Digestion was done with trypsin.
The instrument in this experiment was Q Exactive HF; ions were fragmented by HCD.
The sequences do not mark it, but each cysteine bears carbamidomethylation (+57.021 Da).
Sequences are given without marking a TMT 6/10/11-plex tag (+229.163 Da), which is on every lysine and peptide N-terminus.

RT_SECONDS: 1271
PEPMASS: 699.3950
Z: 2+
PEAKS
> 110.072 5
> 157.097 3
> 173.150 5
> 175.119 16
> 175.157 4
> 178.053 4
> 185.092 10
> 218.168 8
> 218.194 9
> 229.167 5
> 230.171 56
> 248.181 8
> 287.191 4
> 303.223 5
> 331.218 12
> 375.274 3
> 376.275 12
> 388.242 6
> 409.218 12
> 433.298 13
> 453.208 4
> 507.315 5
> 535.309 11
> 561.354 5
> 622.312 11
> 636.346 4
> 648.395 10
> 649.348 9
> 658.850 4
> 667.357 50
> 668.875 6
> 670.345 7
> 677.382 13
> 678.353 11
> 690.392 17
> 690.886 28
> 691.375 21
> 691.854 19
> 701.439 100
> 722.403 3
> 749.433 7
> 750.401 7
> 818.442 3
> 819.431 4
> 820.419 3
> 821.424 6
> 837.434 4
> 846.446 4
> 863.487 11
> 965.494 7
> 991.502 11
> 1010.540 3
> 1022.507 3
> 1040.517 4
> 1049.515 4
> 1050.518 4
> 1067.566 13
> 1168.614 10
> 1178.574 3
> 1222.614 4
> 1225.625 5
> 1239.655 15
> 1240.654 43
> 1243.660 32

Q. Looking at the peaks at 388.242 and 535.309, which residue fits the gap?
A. The observed gap, 147.067, agrees with the residue mass of phenylalanine (F), 147.068.

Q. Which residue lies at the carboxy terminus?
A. K (lysine).

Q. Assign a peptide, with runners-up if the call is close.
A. TGFNTSQGK [0.99]

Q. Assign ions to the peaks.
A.
230.171 whole tag
303.223 a1
331.218 b1
376.275 y1
388.242 b2
433.298 y2
507.315 a3
535.309 b3
561.354 y3
648.395 y4
649.348 b4
690.392 parent-H2O++
690.886 parent-NH3++
722.403 a5
749.433 y5
750.401 b5
819.431 b6-H2O
820.419 b6-NH3
837.434 b6
846.446 y6-NH3
863.487 y6
965.494 b7
1010.540 y7
1022.507 b8
1067.566 y8

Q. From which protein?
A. Endoplasmic reticulum transmembrane helix translocase (Atp13a1, A6KAB6), residues 411 to 419.

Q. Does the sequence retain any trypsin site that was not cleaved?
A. No missed cleavages.

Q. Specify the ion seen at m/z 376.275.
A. The peak at m/z 376.275 belongs to y1, i.e. the last residue (K), charge 1+.